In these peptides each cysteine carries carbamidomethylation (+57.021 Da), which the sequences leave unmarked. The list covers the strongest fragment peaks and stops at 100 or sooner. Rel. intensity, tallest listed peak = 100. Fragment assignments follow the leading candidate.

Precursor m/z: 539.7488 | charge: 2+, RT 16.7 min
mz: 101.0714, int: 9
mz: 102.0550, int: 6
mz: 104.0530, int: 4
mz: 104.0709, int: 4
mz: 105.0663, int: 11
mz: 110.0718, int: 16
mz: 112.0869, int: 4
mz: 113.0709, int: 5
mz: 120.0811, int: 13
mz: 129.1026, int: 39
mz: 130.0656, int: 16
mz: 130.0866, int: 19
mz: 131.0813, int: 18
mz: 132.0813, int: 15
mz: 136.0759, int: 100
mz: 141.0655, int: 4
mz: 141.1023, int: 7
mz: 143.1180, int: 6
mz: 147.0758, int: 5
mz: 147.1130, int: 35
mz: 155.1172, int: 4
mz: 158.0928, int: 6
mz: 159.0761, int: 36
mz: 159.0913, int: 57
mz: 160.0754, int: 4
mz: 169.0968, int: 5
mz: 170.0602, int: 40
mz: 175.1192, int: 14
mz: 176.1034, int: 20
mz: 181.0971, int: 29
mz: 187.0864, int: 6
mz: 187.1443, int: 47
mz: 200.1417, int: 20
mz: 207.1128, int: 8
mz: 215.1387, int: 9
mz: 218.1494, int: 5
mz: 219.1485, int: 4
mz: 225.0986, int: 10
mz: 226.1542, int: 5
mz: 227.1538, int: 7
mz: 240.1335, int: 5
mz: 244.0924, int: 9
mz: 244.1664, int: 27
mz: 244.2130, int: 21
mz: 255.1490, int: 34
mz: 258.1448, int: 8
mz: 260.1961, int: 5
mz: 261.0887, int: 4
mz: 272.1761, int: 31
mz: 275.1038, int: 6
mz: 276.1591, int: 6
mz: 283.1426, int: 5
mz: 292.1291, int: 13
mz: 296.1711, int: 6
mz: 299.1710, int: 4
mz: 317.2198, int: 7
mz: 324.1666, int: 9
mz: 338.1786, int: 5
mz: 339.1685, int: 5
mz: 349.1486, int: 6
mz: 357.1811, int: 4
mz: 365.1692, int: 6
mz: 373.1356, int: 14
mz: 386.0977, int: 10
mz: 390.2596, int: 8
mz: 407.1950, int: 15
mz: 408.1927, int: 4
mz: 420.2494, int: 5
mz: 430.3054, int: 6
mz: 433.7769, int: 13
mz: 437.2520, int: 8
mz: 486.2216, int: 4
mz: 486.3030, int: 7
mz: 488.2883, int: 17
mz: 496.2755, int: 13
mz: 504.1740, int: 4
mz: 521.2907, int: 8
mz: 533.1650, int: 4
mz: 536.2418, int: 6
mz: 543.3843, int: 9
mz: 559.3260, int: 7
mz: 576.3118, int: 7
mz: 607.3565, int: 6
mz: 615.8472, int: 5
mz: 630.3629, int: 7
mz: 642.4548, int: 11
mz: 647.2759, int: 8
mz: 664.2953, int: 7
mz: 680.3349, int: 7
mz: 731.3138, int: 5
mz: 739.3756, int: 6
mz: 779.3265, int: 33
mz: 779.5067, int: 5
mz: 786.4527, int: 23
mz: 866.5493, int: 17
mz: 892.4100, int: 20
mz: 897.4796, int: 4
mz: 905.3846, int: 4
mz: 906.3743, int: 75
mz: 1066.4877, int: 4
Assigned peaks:
147.1130 → y1 +K
276.1591 → y2 +E
407.1950 → y3 +M
536.2418 → y4 +E
664.2953 → y5 +Q
779.3265 → y6 +D
892.4100 → y7 +L
129.1026 → y1-H2O
130.0866 → y1-NH3
258.1448 → y2-H2O
647.2759 → y5-NH3
272.1761 → a2
101.0714 → Q immonium
102.0550 → E immonium
104.0530 → M immonium
159.0913 → W immonium
Candidate: WLDQEMEK [firm]
Modified residues: none; Formula: C47H71N11O16S; Monoisotopic mass: 1077.4801 Da; Precursor error: +2.7 ppm; Share of listed intensity explained: 23%; Backbone bonds with an ion: 7 of 7; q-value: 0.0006; Precursor neutral mass: 1077.483 Da; Order not shown by the fragments: none

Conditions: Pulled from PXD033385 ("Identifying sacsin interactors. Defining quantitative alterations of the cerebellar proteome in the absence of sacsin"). Species listed for the study: Homo sapiens and Mus musculus. Experimental condition: strain: SH-SY5Y; material: SH-SY5Y cells differentiated into neurons; genotype: SACS knockout; treatment: anti-sacsin immunoprecipitation; extract: sacsin immunoprecipitation eluate; method: Q Exactive HF. Digestion: trypsin. Ions fragmented via HCD.